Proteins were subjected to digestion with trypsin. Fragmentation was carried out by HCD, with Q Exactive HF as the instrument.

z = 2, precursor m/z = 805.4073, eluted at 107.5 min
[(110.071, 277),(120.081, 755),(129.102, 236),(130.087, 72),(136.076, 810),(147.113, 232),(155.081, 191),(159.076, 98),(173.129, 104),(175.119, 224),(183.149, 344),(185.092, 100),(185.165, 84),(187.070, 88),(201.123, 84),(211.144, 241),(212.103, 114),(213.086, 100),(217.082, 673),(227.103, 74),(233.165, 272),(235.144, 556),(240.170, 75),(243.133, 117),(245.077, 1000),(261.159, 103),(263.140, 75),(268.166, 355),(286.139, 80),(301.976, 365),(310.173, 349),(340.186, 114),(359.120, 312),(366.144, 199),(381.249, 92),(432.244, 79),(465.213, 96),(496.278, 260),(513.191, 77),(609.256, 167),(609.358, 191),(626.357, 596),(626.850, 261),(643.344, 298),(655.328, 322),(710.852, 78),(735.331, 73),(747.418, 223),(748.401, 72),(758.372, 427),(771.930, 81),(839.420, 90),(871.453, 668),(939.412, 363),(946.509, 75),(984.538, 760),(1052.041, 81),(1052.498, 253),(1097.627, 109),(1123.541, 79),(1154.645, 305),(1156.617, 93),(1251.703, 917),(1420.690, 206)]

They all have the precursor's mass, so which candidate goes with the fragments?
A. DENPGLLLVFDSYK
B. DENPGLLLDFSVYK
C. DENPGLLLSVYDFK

Answer: B, DENPGLLLDFSVYK. Matched b and y ions per candidate: 12 for A, 14 for B and 11 for C.

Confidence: high
Peak annotations: {"immonium F": 120.081, "y1-H2O+": 129.102, "y1-NH3+": 130.087, "immonium Y": 136.076, "y1+": 147.113, "int(PG)": 155.081, "int(NP)": 212.103, "a2+": 217.082, "int(VY-CO)": 235.144, "b2+": 245.077, "int(VY)": 263.140, "int(PGL)": 268.166, "y2+": 310.173, "b3+": 359.120, "int(PGLL)": 381.249, "y4+": 496.278, "b5+": 513.191, "b6-NH3+": 609.256, "int(PGLLLD)": 609.358, "y11++": 626.357, "y5+": 643.344, "y6+": 758.372, "y7+": 871.453, "y8+": 984.538, "y9+": 1097.627, "y10+": 1154.645, "y11+": 1251.703}